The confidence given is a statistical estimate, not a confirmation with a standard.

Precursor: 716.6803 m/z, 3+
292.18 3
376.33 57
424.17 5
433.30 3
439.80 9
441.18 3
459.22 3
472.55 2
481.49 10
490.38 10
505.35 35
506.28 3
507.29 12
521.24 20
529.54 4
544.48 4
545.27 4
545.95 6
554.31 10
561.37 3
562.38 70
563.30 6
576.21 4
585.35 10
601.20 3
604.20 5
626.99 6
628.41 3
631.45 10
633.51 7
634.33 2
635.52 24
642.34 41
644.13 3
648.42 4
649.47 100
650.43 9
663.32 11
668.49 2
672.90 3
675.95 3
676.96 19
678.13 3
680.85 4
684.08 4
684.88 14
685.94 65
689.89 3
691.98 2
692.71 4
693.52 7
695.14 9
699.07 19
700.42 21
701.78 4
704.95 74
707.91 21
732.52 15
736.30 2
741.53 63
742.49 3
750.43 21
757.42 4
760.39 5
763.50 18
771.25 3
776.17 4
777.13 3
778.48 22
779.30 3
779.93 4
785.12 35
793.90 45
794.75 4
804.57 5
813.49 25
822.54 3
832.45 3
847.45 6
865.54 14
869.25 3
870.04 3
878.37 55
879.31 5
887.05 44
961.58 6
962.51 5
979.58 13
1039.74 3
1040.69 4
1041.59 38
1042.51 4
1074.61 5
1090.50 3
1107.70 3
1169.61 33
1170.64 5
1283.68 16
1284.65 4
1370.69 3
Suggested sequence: (+229.16)-NYQQN(+0.98)YQNSESGEK(+229.16)
Confidence in the match: 90%
Alternative assignments: (+229.16)-NYQQ(+0.98)NYQNSESGEK(+229.16) (5%)
Too few site-determining ions to place the modification firmly.
Mods: a TMT 6/10/11-plex tag on the N-terminus, deamidation on N5 and a TMT 6/10/11-plex tag on K14
Molecular formula: C85[13C]8H140N22[15N]2O34
Calculated mass: 2147.0173 Da
Explained intensity: 73%
Bond coverage: 12 of 13
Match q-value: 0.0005
Protein match: Y-box-binding protein 1 (YBX1, P67809)
Protein's organism: Homo sapiens
Order not shown by the fragments: N1-Y2
Assigned peaks (best match):
mz,ion
376.33,y1
433.30,y6++
439.80,b5++
481.49,y7-H2O++
490.38,y7++ or b2-NH3
505.35,y2
506.28,y2 13C
507.29,b2
544.48,y3-H2O
554.31,y8++
562.38,y3
563.30,y3 13C
585.35,b7++
631.45,y4-H2O
635.52,b3
642.34,b8++
649.47,y4
650.43,y4 13C
676.96,b9-H2O++
685.94,b9++
693.52,y10++
741.53,b10-H2O++
750.43,b10++
757.42,y11++
763.50,b4
778.48,y5
779.30,y5 13C
785.12,b11-H2O++
793.90,b11++
813.49,b12-H2O++
822.54,b12++
847.45,y6-H2O
865.54,y6
878.37,b5 or b13-H2O++
887.05,b13++
961.58,y7-H2O
979.58,y7
1041.59,b6
1042.51,b6 13C
1107.70,y8
1169.61,b7
1170.64,b7 13C
1283.68,b8
1284.65,b8 13C
1370.69,b9

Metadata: Source organism: Homo sapiens. Conditions of this sample: run type: fraction series; strain: Jurkat; material: cells; health: T-cell acute lymphoblastic leukemia cell line; time: 4 hours; tmt channels: vehicle (DMSO) x3, ALV1 1 µM, ALV2 1 µM; fraction: 16. Peptides were produced with trypsin as the protease. Note that the data were acquired on Orbitrap Fusion Lumos with CID fragmentation. Low-resolution MS/MS; allow 0.5 m/z on fragment masses.